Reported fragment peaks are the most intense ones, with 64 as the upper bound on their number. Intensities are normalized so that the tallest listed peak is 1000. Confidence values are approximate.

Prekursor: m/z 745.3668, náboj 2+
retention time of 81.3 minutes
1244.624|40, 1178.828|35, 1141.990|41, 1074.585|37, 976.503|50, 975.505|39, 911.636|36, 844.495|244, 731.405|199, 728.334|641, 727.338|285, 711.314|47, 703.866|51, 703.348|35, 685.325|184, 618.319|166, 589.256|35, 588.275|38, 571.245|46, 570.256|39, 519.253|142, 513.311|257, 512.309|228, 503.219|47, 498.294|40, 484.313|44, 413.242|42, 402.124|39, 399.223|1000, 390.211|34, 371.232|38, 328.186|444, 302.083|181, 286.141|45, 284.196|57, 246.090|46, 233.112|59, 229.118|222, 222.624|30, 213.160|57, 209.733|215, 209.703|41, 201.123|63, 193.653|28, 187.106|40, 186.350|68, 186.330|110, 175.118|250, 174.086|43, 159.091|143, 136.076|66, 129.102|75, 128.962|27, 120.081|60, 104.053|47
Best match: MNDGDILLVENTR (confidence 99%)
Molecular formula: C61H104N18O23S
Precursor error: -3.5 ppm
Explained intensity: 18%
Backbone bonds with an ion: 7 of 12
Protein's organism: Liquorilactobacillus nagelii
Assigned peaks:
y1: 175.118
y3: 390.211
y4: 519.253
y5: 618.319
y6: 731.405
y7: 844.495
y11: 1244.624
b2: 246.090
immonium M: 104.053

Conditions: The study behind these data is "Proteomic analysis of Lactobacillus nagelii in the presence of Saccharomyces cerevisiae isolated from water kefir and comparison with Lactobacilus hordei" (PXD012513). The sample: organism: Liquorilactobacillus hordei; strain: TMW 1.1822; material: whole culture cells; treatment: none (single culture); time: 10 hour; medium: water kefir medium. Proteolysis: trypsin. Fragmentation by HCD; spectra measured on Q Exactive HF.